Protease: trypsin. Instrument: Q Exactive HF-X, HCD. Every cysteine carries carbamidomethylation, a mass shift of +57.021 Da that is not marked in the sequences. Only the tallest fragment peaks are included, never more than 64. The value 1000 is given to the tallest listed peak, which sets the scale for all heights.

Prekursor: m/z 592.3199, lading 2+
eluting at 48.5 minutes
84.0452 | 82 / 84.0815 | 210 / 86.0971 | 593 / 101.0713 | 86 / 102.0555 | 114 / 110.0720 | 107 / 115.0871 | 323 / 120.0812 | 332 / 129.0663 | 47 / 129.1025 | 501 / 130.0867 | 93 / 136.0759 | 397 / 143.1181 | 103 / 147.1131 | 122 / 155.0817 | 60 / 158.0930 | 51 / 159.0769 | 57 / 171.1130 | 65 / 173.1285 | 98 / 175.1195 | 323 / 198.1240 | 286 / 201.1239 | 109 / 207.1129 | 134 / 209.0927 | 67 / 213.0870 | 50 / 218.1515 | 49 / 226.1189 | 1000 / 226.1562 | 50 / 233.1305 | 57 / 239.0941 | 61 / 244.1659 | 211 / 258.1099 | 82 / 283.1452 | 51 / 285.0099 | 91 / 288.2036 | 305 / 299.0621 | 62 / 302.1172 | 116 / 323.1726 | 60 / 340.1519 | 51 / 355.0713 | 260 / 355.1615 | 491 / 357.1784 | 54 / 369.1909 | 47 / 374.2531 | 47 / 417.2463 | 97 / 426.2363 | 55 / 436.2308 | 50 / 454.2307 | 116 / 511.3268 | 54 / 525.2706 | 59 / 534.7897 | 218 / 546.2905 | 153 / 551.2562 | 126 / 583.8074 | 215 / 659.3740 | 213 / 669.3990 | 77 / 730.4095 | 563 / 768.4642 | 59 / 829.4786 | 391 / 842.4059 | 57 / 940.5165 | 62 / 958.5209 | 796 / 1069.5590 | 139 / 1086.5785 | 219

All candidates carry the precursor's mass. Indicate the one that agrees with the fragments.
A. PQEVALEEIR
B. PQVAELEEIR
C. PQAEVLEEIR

Select A (PQEVALEEIR). The b and y ions that match come to 13 for A, 9 for B and 9 for C.

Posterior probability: 99%
Peak assignments:
- 84.0452: imm. E-H2O
- 86.0971: imm. L/I
- 101.0713: imm. Q
- 102.0555: imm. E
- 143.1181: int(VA-CO)
- 158.0930: y1-NH3
- 171.1130: int(VA)
- 175.1195: y1
- 198.1240: a2
- 209.0927: b2-NH3
- 226.1189: b2
- 258.1099: int(QE)
- 288.2036: y2
- 355.1615: b3
- 357.1784: int(QEV)
- 417.2463: y3
- 426.2363: a4
- 454.2307: b4
- 525.2706: b5
- 534.7897: y9-H2O²⁺
- 546.2905: y4
- 583.8074: p-NH3²⁺
- 659.3740: y5
- 730.4095: y6
- 829.4786: y7
- 940.5165: y8-H2O
- 958.5209: y8
- 1069.5590: y9-NH3
- 1086.5785: y9